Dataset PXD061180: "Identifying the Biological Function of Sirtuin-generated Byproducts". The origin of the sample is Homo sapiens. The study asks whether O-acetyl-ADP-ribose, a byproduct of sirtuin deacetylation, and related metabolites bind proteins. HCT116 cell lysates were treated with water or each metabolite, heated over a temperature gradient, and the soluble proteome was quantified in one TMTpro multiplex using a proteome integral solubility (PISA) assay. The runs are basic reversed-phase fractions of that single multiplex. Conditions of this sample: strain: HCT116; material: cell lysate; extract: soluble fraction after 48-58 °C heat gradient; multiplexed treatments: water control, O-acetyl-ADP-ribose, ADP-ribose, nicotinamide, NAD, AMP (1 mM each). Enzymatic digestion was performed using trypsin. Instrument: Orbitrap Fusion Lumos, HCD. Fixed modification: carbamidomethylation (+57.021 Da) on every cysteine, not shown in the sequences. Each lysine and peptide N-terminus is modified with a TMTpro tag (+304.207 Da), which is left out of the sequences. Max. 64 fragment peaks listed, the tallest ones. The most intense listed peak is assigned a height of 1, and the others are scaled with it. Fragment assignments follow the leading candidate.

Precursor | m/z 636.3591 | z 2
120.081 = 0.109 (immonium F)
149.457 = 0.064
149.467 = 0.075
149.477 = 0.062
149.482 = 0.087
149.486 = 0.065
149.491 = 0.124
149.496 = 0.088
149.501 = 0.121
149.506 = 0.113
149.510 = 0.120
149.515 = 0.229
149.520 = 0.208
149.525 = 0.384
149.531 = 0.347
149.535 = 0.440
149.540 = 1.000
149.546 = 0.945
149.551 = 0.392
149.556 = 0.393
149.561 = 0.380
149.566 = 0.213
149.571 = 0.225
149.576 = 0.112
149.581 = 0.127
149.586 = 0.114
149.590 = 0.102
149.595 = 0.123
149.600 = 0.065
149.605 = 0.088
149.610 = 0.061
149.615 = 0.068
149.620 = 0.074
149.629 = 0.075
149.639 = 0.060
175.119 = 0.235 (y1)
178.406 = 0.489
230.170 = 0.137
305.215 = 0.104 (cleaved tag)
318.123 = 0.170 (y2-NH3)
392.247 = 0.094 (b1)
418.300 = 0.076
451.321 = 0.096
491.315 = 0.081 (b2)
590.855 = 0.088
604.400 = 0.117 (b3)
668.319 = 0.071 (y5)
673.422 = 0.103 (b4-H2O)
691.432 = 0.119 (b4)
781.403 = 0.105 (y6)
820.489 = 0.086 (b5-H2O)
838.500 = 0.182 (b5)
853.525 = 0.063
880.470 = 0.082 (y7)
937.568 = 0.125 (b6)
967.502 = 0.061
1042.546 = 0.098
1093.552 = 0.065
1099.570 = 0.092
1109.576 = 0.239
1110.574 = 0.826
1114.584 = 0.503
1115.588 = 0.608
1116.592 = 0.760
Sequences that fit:
1. SVISFVCR	90%
Modified residues: only the fixed ones
Elemental formula: C50[13C]7H95N13[15N]2O15S
Calculated monoisotopic mass: 1270.7028 Da
Precursor error: +0.6 ppm
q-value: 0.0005
Protein: Cation-independent mannose-6-phosphate receptor (IGF2R, P11717)
Protein positions: 1608-1615
Organism: Homo sapiens